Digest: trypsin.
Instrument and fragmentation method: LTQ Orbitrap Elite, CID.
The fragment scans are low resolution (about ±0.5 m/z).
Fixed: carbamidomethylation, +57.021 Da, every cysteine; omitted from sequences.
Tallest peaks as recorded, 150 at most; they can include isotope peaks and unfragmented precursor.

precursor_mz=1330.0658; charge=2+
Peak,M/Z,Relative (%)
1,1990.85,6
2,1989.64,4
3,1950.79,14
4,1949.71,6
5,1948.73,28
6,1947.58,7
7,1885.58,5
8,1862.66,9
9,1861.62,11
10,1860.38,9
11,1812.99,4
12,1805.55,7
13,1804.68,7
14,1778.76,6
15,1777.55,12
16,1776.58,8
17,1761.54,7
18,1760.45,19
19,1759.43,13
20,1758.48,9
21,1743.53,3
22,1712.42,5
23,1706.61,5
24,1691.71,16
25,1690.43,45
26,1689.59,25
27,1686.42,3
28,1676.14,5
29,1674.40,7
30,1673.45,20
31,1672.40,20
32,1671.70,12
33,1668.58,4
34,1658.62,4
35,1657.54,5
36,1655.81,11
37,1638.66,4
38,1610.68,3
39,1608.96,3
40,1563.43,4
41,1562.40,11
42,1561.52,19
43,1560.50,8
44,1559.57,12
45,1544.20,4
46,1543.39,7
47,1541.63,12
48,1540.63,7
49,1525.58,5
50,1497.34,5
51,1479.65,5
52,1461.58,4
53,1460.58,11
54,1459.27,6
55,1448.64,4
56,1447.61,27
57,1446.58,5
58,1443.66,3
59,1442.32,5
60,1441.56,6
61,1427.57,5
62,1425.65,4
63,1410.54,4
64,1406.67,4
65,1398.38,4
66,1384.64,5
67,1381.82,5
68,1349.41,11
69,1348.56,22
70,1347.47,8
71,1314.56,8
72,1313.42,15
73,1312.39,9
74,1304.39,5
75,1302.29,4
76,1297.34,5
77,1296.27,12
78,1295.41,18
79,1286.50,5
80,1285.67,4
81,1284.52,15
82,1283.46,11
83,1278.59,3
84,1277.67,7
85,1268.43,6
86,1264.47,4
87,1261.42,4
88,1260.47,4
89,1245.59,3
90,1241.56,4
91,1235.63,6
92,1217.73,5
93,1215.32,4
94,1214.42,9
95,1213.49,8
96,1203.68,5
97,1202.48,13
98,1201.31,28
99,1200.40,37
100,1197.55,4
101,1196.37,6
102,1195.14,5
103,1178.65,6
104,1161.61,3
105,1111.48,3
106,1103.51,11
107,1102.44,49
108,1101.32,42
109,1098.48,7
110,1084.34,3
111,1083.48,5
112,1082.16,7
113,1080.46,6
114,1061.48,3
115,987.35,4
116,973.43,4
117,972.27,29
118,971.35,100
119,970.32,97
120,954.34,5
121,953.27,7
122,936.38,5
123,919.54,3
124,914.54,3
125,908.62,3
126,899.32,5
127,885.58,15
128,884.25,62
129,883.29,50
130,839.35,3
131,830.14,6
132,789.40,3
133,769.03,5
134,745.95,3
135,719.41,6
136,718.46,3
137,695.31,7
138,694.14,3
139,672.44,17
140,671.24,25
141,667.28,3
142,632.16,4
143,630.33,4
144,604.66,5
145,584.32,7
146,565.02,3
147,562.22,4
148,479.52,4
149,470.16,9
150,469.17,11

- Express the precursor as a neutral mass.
  2658.117 Da, which is the difference m/z − 1.00728 multiplied by 2.

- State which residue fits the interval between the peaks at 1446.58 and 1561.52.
  The spacing of 114.94 matches aspartate (D), whose residue mass is 115.03.

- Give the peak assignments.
  y3 at 469.17; y4 at 584.32; y5 at 671.24; b6-H2O at 694.14; y7 at 883.29; y8 or b9 at 970.32; b10 at 1098.48; y9 at 1101.32; b11-NH3 at 1196.37; b11-NH3 iso1 at 1197.55; y10 at 1200.40; y10 iso1 at 1201.31; b12-NH3 at 1295.41; b12-NH3 iso1 at 1296.27; b12 at 1312.39; y11 at 1347.47; b13-H2O at 1441.56; y12 at 1446.58; b14-H2O at 1540.63; y13 at 1561.52; y13 iso1 at 1562.40; y14-H2O or b15-H2O at 1671.70; y14 or b15 at 1689.59; b16 at 1776.58

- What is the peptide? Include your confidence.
  AYENSFSGNQDVM[Oxidation]VMSPDSDFFR - 0.99

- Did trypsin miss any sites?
  None.

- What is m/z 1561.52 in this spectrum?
  The ion y13 accounts for m/z 1561.52: the last 13 residues (DVMVMSPDSDFFR), charge 1+.